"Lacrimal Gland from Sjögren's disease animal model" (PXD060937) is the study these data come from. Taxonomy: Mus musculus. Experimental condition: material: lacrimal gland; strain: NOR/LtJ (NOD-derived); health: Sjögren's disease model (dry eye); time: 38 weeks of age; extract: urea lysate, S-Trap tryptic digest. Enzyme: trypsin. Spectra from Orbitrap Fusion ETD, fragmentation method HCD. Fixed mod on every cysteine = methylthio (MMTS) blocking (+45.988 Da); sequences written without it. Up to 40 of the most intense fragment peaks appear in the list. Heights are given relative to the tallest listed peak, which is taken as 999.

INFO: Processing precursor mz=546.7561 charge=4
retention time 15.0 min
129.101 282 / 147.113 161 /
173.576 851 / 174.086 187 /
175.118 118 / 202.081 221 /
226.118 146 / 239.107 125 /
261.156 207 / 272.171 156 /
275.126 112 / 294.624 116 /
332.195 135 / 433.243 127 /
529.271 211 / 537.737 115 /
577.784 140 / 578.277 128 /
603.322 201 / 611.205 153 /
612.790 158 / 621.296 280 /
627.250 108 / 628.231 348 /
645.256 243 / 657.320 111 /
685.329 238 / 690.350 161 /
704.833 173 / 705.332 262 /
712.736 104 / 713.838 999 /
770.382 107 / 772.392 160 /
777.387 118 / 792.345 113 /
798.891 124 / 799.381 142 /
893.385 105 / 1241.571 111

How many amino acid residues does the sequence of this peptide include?
It contains 23 residues.

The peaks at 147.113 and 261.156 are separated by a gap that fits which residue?
The peaks are 114.043 apart, matching asparagine (N) with residue mass 114.043.

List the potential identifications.
1. NSGSNQGLGGASGSHTHTTTANK - 99%

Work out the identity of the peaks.
713.84	y15^2
628.23	b7-NH3
129.10	y1-H2O
621.30	y12^2
705.33	y15-NH3^2
645.26	b7
685.33	y14^2
202.08	b2
261.16	y2
174.09	a2
704.83	y15-H2O^2
147.11	y1
772.39	y7
612.79	y12-NH3^2
577.78	y11^2
332.20	y3
433.24	y4
798.89	y17^2
1241.57	y12
627.25	b7-H2O
770.38	y16^2

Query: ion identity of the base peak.
That peak, m/z 713.838, is y15^2: the last 15 residues (GGASGSHTHTTTANK), charge 2+.

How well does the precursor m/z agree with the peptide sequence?
The m/z calculates to 546.7561, so the error is +0.1 ppm.

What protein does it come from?
SH3 domain-binding protein 1 (Sh3bp1, P55194), residues 165 to 187; it is shared, with other genes numbering 1.

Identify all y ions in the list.
y1, y2, y3, y4, y7, y11, y12, y14, y15, y16 and y17.